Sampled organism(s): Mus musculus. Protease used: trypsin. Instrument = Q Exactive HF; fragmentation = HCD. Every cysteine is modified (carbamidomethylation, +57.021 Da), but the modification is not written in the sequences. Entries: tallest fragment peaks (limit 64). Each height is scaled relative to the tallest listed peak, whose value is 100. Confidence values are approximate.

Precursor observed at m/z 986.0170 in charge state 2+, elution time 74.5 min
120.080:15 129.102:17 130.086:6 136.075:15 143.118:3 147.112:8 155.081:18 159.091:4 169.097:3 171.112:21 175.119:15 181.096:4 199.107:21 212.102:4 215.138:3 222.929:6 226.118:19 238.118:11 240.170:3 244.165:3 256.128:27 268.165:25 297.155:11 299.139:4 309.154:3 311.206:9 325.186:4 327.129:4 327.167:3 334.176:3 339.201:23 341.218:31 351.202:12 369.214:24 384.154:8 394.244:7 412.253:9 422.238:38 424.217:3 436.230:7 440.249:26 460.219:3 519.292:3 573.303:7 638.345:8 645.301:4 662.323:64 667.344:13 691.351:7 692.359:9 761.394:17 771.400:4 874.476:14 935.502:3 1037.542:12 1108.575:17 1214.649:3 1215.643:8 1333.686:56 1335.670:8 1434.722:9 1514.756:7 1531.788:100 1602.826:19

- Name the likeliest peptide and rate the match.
  1. TPGLAPTPQAYLVPENFR, probability 99%

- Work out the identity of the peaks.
  y1	175.119
y3	436.230
y5	662.323
y6	761.394
y7	874.476
y8	1037.542
y9	1108.575
y11	1333.686
y11++	667.344
y12	1434.722
y13	1531.788
y14	1602.826
y17++	935.502
b2	199.107
b3	256.128
b4	369.214
b5	440.249
b7	638.345
y5-NH3	645.301
y13-NH3	1514.756
b2-H2O	181.096
b3-H2O	238.118
b4-H2O	351.202
b5-H2O	422.238
b6-H2O	519.292
a2	171.112
a4	341.218
a5	412.253
PG internal	155.081
AP internal	169.097
PQ internal	226.118
PGL internal	268.165
PQA internal	297.155
TPQ-H2O internal	309.154
TPQ internal	327.167
PGLA internal	339.201
PTPQ internal	424.217
PQAY internal	460.219
PQAYL internal	573.303
imm(F)	120.080
imm(Y)	136.075